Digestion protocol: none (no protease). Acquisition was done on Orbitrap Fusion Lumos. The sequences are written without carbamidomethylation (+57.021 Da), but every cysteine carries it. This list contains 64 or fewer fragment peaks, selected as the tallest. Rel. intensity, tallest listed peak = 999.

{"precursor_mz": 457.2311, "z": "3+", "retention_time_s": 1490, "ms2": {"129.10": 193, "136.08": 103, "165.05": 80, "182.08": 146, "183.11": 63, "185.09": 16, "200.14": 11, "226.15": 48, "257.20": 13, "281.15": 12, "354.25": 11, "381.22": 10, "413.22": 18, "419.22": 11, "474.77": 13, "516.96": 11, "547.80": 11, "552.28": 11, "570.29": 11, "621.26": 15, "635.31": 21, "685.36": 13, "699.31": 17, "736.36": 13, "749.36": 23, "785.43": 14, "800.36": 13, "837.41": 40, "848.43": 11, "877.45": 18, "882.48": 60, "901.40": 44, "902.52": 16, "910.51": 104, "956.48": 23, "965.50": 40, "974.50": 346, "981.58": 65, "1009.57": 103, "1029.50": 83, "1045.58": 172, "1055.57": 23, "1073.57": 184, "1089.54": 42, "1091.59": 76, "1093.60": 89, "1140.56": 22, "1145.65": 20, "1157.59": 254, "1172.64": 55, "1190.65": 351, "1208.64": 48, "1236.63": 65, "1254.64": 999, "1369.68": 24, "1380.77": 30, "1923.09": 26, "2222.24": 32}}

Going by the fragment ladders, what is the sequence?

Given a precursor m/z of 457.2311 and a charge of 3+, the neutral mass equals 1368.671 Da.

y series, C-terminal end first, starting from the mass of water plus a proton (19.018):
y1 182.08: +163.06 = Y
y2 281.15: +99.07 = V
y4 552.28: +271.13 = possibly D + R (order not shown)
y5 699.31: +147.03 = M(+15.99)
y6 800.36: +101.05 = T
y7 901.40: +101.04 = T
y8 1029.50: +128.10 = K
y9 1157.59: +128.09 = K
y10 1254.64: +97.05 = P
Last y -> MH+ (whole peptide): 115.04 = D

The b series is read from the N-terminus and starts from a proton (1.007):
b 974.50: +973.49 = residues left unassigned
b 1089.54: +115.04 = D
(MH+ - H2O) less the final b ion: 262.13 = possibly V + Y (order not shown)

b 974.50 plus y 552.28 differs from the neutral mass plus two protons by 156.09 = R

With a calculated mass of 1368.671 Da, DPKKTTM[Oxidation]RDVY is the matched peptide.

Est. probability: 0.99
Annotation:
mz,ion
1254.64,y10
1190.65,y10-CH4SO
974.50,b8
1157.59,y9
182.08,y1
910.51,b8-CH4SO
136.08,imm(Y)
1093.60,y9-CH4SO
1029.50,y8
1236.63,y10-H2O
226.15,int. PK
901.40,y7
1089.54,b9
965.50,y8-CH4SO
837.41,y7-CH4SO
1369.68,p
1140.56,y9-NH3
635.31,y5-CH4SO
699.31,y5
185.09,a2
800.36,y6
736.36,y6-CH4SO
257.20,int. KK
281.15,y2
552.28,y4
570.29,y9-H2O^2+
354.25,int. PKK